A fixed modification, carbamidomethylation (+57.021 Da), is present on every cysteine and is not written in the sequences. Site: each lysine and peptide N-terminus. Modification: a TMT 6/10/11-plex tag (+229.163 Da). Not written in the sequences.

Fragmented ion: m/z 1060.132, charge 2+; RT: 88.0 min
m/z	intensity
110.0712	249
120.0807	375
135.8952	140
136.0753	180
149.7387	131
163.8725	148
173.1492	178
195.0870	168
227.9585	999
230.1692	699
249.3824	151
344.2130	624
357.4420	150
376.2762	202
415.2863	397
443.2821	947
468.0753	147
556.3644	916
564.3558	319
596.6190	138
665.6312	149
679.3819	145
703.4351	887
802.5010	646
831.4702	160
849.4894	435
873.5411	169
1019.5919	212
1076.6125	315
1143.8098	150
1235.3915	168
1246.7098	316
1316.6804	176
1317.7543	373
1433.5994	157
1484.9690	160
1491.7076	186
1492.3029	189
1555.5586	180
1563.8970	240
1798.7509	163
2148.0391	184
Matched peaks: y1 +K at 376.2762; y3 +TS at 564.3558; y4 +D at 679.3819; y6 +GL at 849.4894; y8 +GI at 1019.5919; y9 +G at 1076.6125; y11 +GL at 1246.7098; y12 +A at 1317.7543; y14 +FV at 1563.8970; b1 +N at 344.2130; b2 +V at 443.2821; b3 +I at 556.3644; b4 +F at 703.4351; b5 +V at 802.5010; b6 +A at 873.5411; y6-18 at 831.4702; a2 at 415.2863; imm(F) at 120.0807; intact tag at 230.1692
Peptide call: NVIFVAGLGGIGLDTSK (prob. 0.99)
Elemental formula: C91[13C]8H165N21[15N]2O27 | Calculated mass: 2118.2454 Da | Share of listed intensity explained: 64% | Cleavages seen: 12 of 16 | Residues whose order the peaks leave open: G7-L8, G10-I11, G12-L13, T15-S16

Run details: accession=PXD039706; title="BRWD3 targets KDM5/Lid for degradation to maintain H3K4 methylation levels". The sample derives from Drosophila melanogaster. The study asks how the Cul4-DDB1 substrate receptor BRWD3 controls H3K4 methylation in Drosophila. Anti-HA immunoprecipitates from embryos expressing BRWD3-HA and from Oregon-R control embryos (three biological replicates each) were TMT-labelled, pooled and analysed together to find BRWD3 interactors. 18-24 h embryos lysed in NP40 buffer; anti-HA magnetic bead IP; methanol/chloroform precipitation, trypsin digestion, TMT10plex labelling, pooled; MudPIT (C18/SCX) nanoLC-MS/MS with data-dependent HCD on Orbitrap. Recorded for this sample: material: embryos; time: 18-24 h after egg laying; extract: anti-HA immunoprecipitation; mixed conditions: BRWD3-HA IP and Oregon-R control IP, 3 replicates each. Digest: trypsin. Fragment spectra were generated by HCD and measured on Orbitrap Fusion.